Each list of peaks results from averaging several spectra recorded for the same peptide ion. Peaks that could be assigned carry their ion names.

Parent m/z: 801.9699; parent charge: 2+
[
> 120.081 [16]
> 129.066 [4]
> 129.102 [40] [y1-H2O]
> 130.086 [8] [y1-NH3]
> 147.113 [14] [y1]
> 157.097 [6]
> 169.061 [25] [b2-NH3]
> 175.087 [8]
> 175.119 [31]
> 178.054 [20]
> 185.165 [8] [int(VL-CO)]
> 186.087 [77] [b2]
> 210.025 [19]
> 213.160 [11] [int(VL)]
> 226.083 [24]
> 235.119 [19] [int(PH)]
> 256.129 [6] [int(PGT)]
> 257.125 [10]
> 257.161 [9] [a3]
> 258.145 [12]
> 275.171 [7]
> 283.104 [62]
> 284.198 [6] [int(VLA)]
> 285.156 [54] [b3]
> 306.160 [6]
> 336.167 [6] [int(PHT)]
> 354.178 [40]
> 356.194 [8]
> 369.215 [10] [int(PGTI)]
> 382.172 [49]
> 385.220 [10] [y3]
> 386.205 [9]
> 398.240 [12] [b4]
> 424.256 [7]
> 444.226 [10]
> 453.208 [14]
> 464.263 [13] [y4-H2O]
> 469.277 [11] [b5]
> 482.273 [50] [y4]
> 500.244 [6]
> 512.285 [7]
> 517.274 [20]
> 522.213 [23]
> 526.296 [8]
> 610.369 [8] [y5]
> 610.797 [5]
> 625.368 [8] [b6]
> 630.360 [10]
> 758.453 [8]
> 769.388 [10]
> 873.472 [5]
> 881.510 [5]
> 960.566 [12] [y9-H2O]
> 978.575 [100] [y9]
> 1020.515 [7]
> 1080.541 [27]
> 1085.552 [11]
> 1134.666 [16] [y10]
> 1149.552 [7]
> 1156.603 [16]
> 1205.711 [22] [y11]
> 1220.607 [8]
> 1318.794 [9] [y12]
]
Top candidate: GQVLAK[Formyl]PGTIKPHTK
Confidence: near certain, 99%
Elemental formula: C72H123N21O20
Matched intensity: 51%
Backbone bonds with an ion: 9 of 14

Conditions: The sample was prepared from Escherichia coli. Precursors were fragmented using HCD.